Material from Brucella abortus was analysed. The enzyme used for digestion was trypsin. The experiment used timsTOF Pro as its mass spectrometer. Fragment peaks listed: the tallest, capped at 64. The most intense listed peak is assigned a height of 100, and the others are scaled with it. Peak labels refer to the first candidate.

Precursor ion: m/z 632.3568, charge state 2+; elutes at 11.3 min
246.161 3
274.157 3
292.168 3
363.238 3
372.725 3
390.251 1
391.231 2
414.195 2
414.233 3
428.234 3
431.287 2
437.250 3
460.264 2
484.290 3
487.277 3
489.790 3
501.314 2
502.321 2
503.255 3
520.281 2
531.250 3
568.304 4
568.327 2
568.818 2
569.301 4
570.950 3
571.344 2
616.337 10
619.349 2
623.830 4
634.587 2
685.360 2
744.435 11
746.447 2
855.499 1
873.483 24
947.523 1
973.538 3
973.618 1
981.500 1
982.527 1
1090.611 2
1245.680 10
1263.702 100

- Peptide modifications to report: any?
  None to report.

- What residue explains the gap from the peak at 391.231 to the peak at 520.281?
  Subtraction gives 129.050, which matches the residue mass of glutamate (E) (129.043).

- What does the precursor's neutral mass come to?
  The neutral mass is 1262.699 Da, from (m/z − 1.00728) × 2.

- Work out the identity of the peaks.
  246.161 y2 +AR, 501.314 y5 +AAL, 616.337 y6 +D, 744.435 y7 +K, 372.725 y7++, 873.483 y8 +E, 437.250 y8++, 568.304 y10++ +YV, 292.168 b2 +KY, 391.231 b3 +V, 520.281 b4 +E, 484.290 y5-NH3, 428.234 y8-H2O++, 274.157 b2-H2O, 503.255 b4-NH3, 363.238 a3

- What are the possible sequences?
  {"KYVEKDAALAR": "secure"}

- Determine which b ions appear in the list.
  b2, b3 and b4.

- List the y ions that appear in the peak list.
  y2, y5, y6, y7, y8 and y10.

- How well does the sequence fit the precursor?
  Error +0.6 ppm vs. calculated m/z 632.3564.